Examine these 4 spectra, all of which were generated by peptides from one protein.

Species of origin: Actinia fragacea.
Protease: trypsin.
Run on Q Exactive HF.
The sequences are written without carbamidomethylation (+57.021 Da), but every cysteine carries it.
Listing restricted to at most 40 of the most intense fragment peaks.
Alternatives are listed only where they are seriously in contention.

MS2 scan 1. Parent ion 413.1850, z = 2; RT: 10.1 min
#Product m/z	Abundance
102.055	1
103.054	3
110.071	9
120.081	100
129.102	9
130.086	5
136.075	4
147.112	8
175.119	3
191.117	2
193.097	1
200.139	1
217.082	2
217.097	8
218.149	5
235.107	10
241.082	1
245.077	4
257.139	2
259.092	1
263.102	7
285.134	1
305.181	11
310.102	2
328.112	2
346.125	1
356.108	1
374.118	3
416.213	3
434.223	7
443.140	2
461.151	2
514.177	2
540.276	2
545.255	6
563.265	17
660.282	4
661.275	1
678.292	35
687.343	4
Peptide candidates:
1) FDEESAK (99%)
Fragment ions: 102.055 = Imm-E, 120.081 = Imm-F, 129.102 = y1-H2O, 130.086 = y1-NH3, 147.112 = y1, 200.139 = y2-H2O, 217.082 = internal-ES, 218.149 = y2, 235.107 = a2, 241.082 = internal-EE-H2O, 245.077 = internal-DE, 259.092 = internal-EE, 263.102 = b2, 305.181 = y3, 328.112 = internal-EES-H2O, 346.125 = internal-EES, 356.108 = internal-DEE-H2O, 374.118 = internal-DEE, 416.213 = y4-H2O, 434.223 = y4, 461.151 = internal-DEES, 545.255 = y5-H2O, 563.265 = y5, 660.282 = y6-H2O, 678.292 = y6

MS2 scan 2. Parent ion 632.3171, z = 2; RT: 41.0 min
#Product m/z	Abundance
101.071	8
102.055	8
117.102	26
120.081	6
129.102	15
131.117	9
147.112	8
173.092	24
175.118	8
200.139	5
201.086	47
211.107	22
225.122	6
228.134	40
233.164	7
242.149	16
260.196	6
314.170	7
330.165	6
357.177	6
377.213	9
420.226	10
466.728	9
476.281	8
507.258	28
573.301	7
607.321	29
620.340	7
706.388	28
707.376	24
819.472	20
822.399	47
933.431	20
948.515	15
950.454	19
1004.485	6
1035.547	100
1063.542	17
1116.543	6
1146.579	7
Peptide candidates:
1) AELQDSISCLK (99%)
Fragment ions: 101.071 = Imm-Q, 102.055 = Imm-E, 129.102 = y1-H2O, 147.112 = y1, 173.092 = a2, 201.086 = b2, 260.196 = y2, 314.170 = b3, 357.177 = internal-LQD, 420.226 = y3, 466.728 = y8-H2O++, 507.258 = y4, 620.340 = y5, 707.376 = y6, 822.399 = y7, 933.431 = y8-NH3, 950.454 = y8, 1063.542 = y9
Probable co-eluting peptide: VQSELVMVTTR (2+), giving 175.118 = y1, 228.134 = b2, 377.213 = y3, 476.281 = y4, 607.321 = y5, 706.388 = y6, 819.472 = y7, 948.515 = y8, 1035.547 = y9

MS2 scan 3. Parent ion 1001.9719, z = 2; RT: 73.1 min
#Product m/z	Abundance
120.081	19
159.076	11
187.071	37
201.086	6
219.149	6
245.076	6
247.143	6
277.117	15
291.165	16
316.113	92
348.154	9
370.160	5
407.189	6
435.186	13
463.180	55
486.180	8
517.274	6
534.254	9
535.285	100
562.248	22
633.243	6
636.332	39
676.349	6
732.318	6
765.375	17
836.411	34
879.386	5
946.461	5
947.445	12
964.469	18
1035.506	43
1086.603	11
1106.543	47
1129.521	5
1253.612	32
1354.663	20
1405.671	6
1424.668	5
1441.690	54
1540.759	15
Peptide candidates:
1) DAEFVSTFAAQAETPFGSK (99%)
Fragment ions: 120.081 = Imm-F, 159.076 = a2, 187.071 = b2, 201.086 = internal-AE, 219.149 = internal-FV-CO, 247.143 = internal-FV, 277.117 = internal-EF, 291.165 = y3, 316.113 = b3, 348.154 = internal-AEF, 407.189 = internal-STFA, 435.186 = a4, 463.180 = b4, 517.274 = y5-H2O, 534.254 = a5, 535.285 = y5, 562.248 = b5, 636.332 = y6, 732.318 = b7-H2O, 765.375 = y7, 836.411 = y8, 879.386 = b8-H2O, 946.461 = y9-H2O, 947.445 = y9-NH3, 964.469 = y9, 1035.506 = y10, 1106.543 = y11, 1253.612 = y12, 1354.663 = y13, 1424.668 = y14-NH3, 1441.690 = y14, 1540.759 = y15

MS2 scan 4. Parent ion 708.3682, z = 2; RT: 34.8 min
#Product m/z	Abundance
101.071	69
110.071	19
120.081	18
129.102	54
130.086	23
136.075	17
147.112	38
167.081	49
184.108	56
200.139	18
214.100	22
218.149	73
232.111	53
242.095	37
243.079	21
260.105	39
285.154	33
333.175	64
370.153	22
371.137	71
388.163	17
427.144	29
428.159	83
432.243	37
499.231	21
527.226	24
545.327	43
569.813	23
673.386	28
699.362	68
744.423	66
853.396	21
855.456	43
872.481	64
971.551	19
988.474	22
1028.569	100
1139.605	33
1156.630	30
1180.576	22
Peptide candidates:
1) QMQGVQAQLVDAK (99%)
Fragment ions: 101.071 = a1, 129.102 = y1-H2O, 130.086 = y1-NH3, 147.112 = y1, 200.139 = y2-H2O, 218.149 = y2, 232.111 = a2, 242.095 = b2-H2O, 243.079 = b2-NH3, 260.105 = b2, 285.154 = internal-QGV, 333.175 = y3, 370.153 = b3-H2O, 371.137 = b3-NH3, 388.163 = b3, 428.159 = b4-NH3, 432.243 = y4, 527.226 = b5-NH3, 545.327 = y5, 569.813 = y11-H2O++, 673.386 = y6, 699.362 = precursor-H2O++, 744.423 = y7, 853.396 = b8-H2O, 855.456 = y8-NH3, 872.481 = y8, 971.551 = y9, 1028.569 = y10, 1139.605 = y11-NH3, 1156.630 = y11, 1180.576 = b11-H2O

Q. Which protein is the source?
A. Myosin-10-like (LOC116307794, A0A6P8J216, Actinia tenebrosa).